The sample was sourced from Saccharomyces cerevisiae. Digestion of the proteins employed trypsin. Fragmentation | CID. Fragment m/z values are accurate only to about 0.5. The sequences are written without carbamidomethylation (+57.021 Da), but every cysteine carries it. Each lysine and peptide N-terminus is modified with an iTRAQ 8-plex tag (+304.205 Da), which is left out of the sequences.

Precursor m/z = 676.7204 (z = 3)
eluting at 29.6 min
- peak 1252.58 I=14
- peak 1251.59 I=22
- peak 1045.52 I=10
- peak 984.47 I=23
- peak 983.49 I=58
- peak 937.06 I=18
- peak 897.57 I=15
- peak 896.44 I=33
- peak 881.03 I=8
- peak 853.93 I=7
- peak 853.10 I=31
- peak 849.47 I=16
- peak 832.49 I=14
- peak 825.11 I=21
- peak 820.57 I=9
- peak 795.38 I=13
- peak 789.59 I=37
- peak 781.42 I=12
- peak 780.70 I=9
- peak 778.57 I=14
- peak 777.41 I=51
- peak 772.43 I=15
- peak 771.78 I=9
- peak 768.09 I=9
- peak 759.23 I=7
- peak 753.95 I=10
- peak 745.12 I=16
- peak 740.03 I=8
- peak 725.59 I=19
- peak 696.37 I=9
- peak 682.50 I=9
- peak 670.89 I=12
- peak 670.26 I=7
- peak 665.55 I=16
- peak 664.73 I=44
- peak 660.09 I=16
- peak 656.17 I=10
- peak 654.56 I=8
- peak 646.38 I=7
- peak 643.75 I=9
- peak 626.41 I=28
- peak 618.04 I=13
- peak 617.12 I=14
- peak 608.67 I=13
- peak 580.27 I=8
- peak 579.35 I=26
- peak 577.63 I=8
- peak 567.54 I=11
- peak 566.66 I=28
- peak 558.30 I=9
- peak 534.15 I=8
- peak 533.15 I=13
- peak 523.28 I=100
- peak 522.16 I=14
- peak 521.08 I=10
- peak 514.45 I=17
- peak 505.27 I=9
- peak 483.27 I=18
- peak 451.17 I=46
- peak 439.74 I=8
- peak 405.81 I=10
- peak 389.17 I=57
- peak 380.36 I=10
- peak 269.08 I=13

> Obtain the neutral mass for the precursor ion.
The calculation (m/z − 1.00728) × 3 returns 2027.139 Da.

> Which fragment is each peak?
y5²⁺ = 389.17; y1 = 451.17; y2-NH3 = 505.27; y2 = 522.16; y8²⁺ = 523.28; y9²⁺ = 566.66; y3 = 579.35; y3 M+1 = 580.27; b9²⁺ = 626.41; precursor-H2O³⁺ = 670.89; b3 = 696.37; b11²⁺ = 725.59; b12²⁺ = 753.95; y5 = 777.41; y5 M+1 = 778.57; b13²⁺ = 789.59; b4 = 795.38; b5 = 896.44; b5 M+1 = 897.57; b6 = 983.49; b6 M+1 = 984.47; y8 = 1045.52; b9 = 1251.59; b9 M+1 = 1252.58

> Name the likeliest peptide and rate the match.
LMFVTSPGNPTGAK (prob. 0.99)